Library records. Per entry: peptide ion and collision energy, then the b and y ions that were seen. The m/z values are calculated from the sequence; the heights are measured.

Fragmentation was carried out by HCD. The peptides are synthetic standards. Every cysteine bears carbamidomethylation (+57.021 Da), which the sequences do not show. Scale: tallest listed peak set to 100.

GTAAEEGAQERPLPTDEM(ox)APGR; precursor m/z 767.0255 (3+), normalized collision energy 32
159.076 / 31 (b(2))
175.119 / 8 (y(1))
230.114 / 24 (b(3))
301.151 / 16 (b(4))
495.221 / 24 (y(9)^2)
547.266 / 9 (y(5))
676.308 / 21 (y(6))
678.340 / 15 (y(12)^2)
742.862 / 14 (y(13)^2)
806.891 / 21 (y(14)^2)
842.410 / 10 (y(15)^2)
870.920 / 100 (y(16)^2)
935.442 / 67 (y(17)^2)
989.436 / 18 (y(9))
999.963 / 79 (y(18)^2)
1035.481 / 52 (y(19)^2)
1071.000 / 20 (y(20)^2)
1199.573 / 8 (y(11))

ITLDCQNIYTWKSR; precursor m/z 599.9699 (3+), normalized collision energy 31
175.119 / 12 (y(1))
215.139 / 64 (b(2))
262.151 / 31 (y(2))
339.190 / 2 (y(5)^2)
390.246 / 24 (y(3))
420.722 / 7 (y(6)^2)
443.250 / 5 (b(4))
477.264 / 2 (y(7)^2)
534.285 / 7 (y(8)^2)
576.325 / 31 (y(4))
598.315 / 13 (y(9)^2)
677.373 / 57 (y(5))
678.330 / 65 (y(10)^2)
731.339 / 1 (b(6))
735.843 / 97 (y(11)^2)
792.385 / 83 (y(12)^2)
840.436 / 100 (y(6))
842.909 / 68 (y(13)^2)
845.382 / 9 (b(7))
953.520 / 25 (y(7))
958.466 / 1 (b(8))
1067.563 / 35 (y(8))
1195.622 / 12 (y(9))
1355.652 / 4 (y(10))
1470.679 / 5 (y(11))

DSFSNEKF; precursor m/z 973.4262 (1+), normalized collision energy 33
203.066 / 15 (b(2))
294.181 / 100 (y(2))
350.135 / 20 (b(3))
423.224 / 31 (y(3))
437.167 / 24 (b(4))
537.267 / 29 (y(4))
551.210 / 13 (b(5))
624.299 / 39 (y(5))
680.252 / 53 (b(6))
771.367 / 20 (y(6))
808.347 / 11 (b(7))
858.399 / 27 (y(7))

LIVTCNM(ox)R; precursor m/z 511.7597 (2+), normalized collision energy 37
175.119 / 23 (y(1))
227.175 / 100 (b(2))
298.618 / 4 (y(4)^2)
322.154 / 3 (y(2))
326.244 / 4 (b(3))
349.141 / 10 (y(5)^2)
398.676 / 2 (y(6)^2)
436.197 / 13 (y(3))
596.228 / 32 (y(4))
697.276 / 79 (y(5))
796.344 / 83 (y(6))
909.428 / 4 (y(7))

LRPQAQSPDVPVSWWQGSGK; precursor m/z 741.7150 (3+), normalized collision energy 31
147.113 / 26 (y(1))
204.134 / 8 (y(2))
347.703 / 4 (b(6)^2)
348.188 / 19 (y(4))
391.219 / 8 (b(7)^2)
476.246 / 14 (y(5))
497.259 / 9 (b(9)^2)
546.793 / 16 (b(10)^2)
566.283 / 54 (y(10)^2)
595.320 / 9 (b(11)^2)
615.817 / 5 (y(11)^2)
662.326 / 33 (y(6))
694.399 / 14 (b(6))
781.432 / 42 (b(7))
848.405 / 18 (y(7))
935.437 / 66 (y(8))
993.511 / 100 (b(9))
1034.505 / 19 (y(9))
1055.527 / 6 (y(19)^2)
1092.580 / 51 (b(10))
1131.558 / 54 (y(10))

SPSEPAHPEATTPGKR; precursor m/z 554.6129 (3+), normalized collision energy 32
175.119 / 9 (y(1))
185.092 / 37 (b(2))
229.148 / 5 (y(4)^2)
272.124 / 5 (b(3))
279.672 / 2 (y(5)^2)
353.661 / 1 (b(7)^2)
365.714 / 2 (y(7)^2)
401.167 / 5 (b(4))
457.288 / 18 (y(4))
478.762 / 44 (y(9)^2)
547.291 / 17 (y(10)^2)
558.336 / 5 (y(5))
569.257 / 3 (b(6))
582.810 / 2 (y(11)^2)
603.275 / 1 (b(12)^2)
631.336 / 85 (y(12)^2)
659.383 / 9 (y(6))
695.857 / 12 (y(13)^2)
706.315 / 6 (b(7))
730.421 / 19 (y(7))
739.373 / 100 (y(14)^2)
744.360 / 7 (b(15)^2)
787.900 / 9 (y(15)^2)
859.463 / 8 (y(8))
956.516 / 65 (y(9))
1093.575 / 4 (y(10))

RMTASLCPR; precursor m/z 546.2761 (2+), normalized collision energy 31
175.119 / 82 (y(1))
272.172 / 40 (y(2))
547.266 / 100 (b(5))
632.318 / 12 (y(5))
660.350 / 52 (b(6))
703.356 / 17 (y(6))
804.403 / 57 (y(7))
820.380 / 78 (b(7))
935.444 / 85 (y(8))

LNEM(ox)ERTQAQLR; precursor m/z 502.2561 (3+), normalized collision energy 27
175.119 / 2 (y(1))
228.134 / 17 (b(2))
244.153 / 1 (y(4)^2)
288.203 / 1 (y(2))
357.177 / 3 (b(3))
358.706 / 1 (y(6)^2)
395.182 / 3 (b(6)^2)
416.262 / 3 (y(3))
436.757 / 6 (y(7)^2)
445.705 / 1 (b(7)^2)
487.299 / 7 (y(4))
501.278 / 15 (y(8)^2)
504.212 / 1 (b(4))
509.735 / 1 (b(8)^2)
574.796 / 22 (y(9)^2)
615.357 / 2 (y(5))
639.317 / 87 (y(10)^2)
696.338 / 100 (y(11)^2)
716.405 / 2 (y(6))
789.356 / 1 (b(6))

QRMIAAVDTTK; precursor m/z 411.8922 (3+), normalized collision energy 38
147.113 / 66 (y(1))
175.108 / 4 (y(3)^2)
208.607 / 17 (b(3)^2)
248.160 / 59 (y(2))
285.167 / 100 (b(2))
349.208 / 43 (y(3))
416.207 / 79 (b(3))
464.235 / 64 (y(4))
529.292 / 55 (b(4))
563.304 / 30 (y(5))
600.329 / 54 (b(5))
634.341 / 29 (y(6))
671.366 / 24 (b(6))
705.378 / 10 (y(7))

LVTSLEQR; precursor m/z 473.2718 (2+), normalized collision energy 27
175.119 / 7 (y(1))
213.160 / 39 (b(2))
303.178 / 5 (y(2))
314.207 / 3 (b(3))
367.196 / 9 (y(6)^2)
401.239 / 1 (b(4))
416.730 / 3 (y(7)^2)
432.220 / 9 (y(3))
545.304 / 11 (y(4))
632.336 / 22 (y(5))
733.384 / 100 (y(6))
832.452 / 8 (y(7))

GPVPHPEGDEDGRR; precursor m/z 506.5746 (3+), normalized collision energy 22
155.081 / 13 (b(2))
175.119 / 1 (y(1))
194.624 / 5 (y(3)^2)
252.138 / 2 (y(4)^2)
254.150 / 12 (b(3))
316.659 / 6 (y(5)^2)
351.203 / 1 (b(4))
388.242 / 1 (y(3))
402.683 / 1 (y(7)^2)
488.262 / 3 (b(5))
515.731 / 17 (y(9)^2)
584.260 / 4 (y(10)^2)
632.787 / 100 (y(11)^2)
682.321 / 8 (y(12)^2)
714.357 / 1 (b(7))
886.405 / 2 (b(9))
1015.448 / 1 (b(10))
1030.455 / 1 (y(9))
1130.475 / 2 (b(11))